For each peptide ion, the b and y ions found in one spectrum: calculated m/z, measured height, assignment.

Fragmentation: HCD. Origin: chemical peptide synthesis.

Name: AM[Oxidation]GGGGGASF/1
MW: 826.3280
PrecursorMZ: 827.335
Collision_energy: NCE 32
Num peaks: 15
166.086 13 y1
219.080 40 b2
253.118 64 y2
276.101 24 b3
333.123 42 b4
390.144 38 b5
438.198 13 y5
447.166 36 b6
495.220 22 y6
504.187 91 b7
552.241 20 y7
575.224 91 b8
609.263 100 y8
662.256 44 b9
756.298 11 y9

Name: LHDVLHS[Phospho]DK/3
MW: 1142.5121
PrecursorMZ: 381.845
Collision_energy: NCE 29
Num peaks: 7
147.113 58 y1
251.150 100 b2
262.140 21 y2
283.602 16 y4++
366.177 74 b3
465.246 78 b4
578.330 16 b5

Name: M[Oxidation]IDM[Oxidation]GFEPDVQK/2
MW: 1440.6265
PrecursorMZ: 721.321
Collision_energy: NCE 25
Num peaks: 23
147.113 15 y1
261.127 35 b2
275.171 23 y2
374.240 15 y3
376.154 25 b3
489.267 4 y4
523.189 16 b4
533.747 3 y9++
580.211 5 b5
586.320 100 y5
591.261 8 y10++
647.803 3 y11++
715.362 37 y6
727.279 15 b6
856.322 31 b7
862.430 14 y7
919.452 45 y8
1066.487 24 y9
1068.401 5 b9
1167.470 9 b10
1181.514 65 y10
1294.598 3 y11
1295.528 4 b11

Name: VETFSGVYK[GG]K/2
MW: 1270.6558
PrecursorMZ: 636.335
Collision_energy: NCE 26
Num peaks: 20
147.113 11 y1
229.118 72 b2
330.166 31 b3
389.251 11 y2
398.222 1 y6++
471.756 3 y7++
477.234 3 b4
522.280 32 y8++
552.314 30 y3
564.266 5 b5
586.801 13 y9++
621.288 3 b6
651.382 9 y4
708.404 49 y5
720.356 4 b7
795.436 88 y6
942.504 48 y7
1043.552 100 y8
1125.557 6 b9
1172.595 10 y9

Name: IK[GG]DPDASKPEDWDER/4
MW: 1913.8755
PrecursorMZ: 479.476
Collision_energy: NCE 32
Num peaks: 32
175.119 19 y1
178.618 1 b2++
236.132 8 b3++
284.658 2 b4++
303.138 2 y4++
304.162 95 y2
342.172 5 b5++
356.189 1 b9+++
356.229 11 b2
419.188 55 y3
471.256 52 b3
473.699 26 y7++
482.216 17 y12+++
485.254 1 b8++
537.746 14 y8++
568.309 3 b4
581.262 10 y9++
601.271 1 y14+++
605.268 26 y4
616.781 25 y10++
655.815 6 b11++
674.294 16 y11++
683.336 14 b5
720.295 16 y5
722.821 23 y12++
754.373 3 b6
780.334 5 y13++
849.337 9 y6
946.390 100 y7
969.500 1 b8
1074.485 3 y8
1161.517 2 y9

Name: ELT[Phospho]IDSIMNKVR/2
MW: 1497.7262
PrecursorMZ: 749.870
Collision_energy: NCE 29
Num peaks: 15
175.119 16 y1
243.134 6 b2
274.187 8 y2
402.282 7 y3
424.148 8 b3
424.245 4 y7++
481.758 9 y8++
516.325 11 y4
538.300 16 y9++
628.807 4 y10++
647.366 34 y5
760.450 15 y6
847.482 40 y7
962.509 100 y8
1075.593 16 y9